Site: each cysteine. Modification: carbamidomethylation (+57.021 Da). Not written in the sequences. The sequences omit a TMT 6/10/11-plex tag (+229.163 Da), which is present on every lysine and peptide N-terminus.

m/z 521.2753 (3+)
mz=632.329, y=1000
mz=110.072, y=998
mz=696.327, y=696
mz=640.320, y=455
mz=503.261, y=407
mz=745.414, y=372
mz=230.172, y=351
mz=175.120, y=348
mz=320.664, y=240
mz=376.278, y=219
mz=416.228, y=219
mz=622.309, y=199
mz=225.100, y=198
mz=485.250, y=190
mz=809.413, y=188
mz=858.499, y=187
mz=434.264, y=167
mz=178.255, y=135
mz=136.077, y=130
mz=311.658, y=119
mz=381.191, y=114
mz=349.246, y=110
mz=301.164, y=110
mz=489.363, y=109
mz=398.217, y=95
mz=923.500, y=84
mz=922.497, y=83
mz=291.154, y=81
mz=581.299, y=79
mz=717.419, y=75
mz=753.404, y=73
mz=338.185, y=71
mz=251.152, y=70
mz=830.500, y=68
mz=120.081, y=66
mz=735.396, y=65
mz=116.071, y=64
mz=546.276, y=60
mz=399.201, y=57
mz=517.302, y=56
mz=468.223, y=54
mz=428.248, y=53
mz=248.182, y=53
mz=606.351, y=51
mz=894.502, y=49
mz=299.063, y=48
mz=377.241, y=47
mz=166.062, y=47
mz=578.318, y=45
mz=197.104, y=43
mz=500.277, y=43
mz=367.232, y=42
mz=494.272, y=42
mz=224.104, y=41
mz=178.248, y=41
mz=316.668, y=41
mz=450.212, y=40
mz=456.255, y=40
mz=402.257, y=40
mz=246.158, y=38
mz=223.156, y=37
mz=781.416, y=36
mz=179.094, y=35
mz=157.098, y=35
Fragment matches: y1 +R 175.12 | y3 +P[Oxidation]Q 416.23 | y4 +S 503.26 | y5 +H 640.32 | y5++ 320.66 | y6 +I 753.40 | b1 +F 377.24 | b2 +G 434.26 | b3 +M[Oxidation] 581.30 | b4 +D 696.33 | b5 +L 809.41 | b6 +I 922.50 | y3-H2O 398.22 | y3-NH3 399.20 | y4-H2O 485.25 | y5-H2O 622.31 | y5-H2O++ 311.66 | y6-H2O 735.40 | b3-CH4SO 517.30 | b4-CH4SO 632.33 | b5-CH4SO 745.41 | b6-CH4SO 858.50 | a1 349.25 | a5 781.42 | a6 894.50 | internal HS-CO 197.10 | internal IH-CO 223.16 | internal HS 225.10 | internal IH 251.15 | internal IHS 338.19 | imm. H 110.07 | imm. F 120.08 | cleaved tag 230.17 | b6 13C 923.50
Likeliest peptide: FGM[Oxidation]DLIHSP[Oxidation]QR
Est. probability: 0.70
Neutral mass: 1560.804 Da

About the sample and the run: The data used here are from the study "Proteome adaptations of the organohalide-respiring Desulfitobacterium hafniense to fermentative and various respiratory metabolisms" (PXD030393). Source species: Desulfitobacterium hafniense DCB-2. Conditions of this sample: strain: DCB-2; material: cells; extract: OFF-Gel peptide fraction; fraction: 09. Proteolysis: trypsin. Acquisition: HCD on Orbitrap Fusion Lumos.